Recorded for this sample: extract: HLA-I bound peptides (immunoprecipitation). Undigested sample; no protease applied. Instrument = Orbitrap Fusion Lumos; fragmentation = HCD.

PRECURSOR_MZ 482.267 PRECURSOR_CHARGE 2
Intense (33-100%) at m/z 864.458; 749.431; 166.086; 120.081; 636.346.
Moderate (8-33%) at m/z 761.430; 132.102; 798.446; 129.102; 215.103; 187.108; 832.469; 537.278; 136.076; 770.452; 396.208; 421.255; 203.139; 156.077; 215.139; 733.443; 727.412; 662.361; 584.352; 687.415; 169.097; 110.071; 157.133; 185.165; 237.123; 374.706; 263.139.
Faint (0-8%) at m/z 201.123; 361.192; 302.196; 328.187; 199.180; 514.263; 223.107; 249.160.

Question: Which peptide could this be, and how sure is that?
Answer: VDLVRGSAF
Assignment confidence: 0.99

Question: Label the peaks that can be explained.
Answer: 120.081 -> immonium F | 166.086 -> y1 | 187.108 -> a2 | 215.103 -> b2 | 237.123 -> y2 | 328.187 -> b3 | 537.278 -> y5 | 636.346 -> y6 | 727.412 -> b7 | 749.431 -> y7 | 770.452 -> a8 | 798.446 -> b8 | 864.458 -> y8

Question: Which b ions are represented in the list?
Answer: b2, b3, b7 and b8.

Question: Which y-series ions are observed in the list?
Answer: y1, y2, y5, y6, y7 and y8.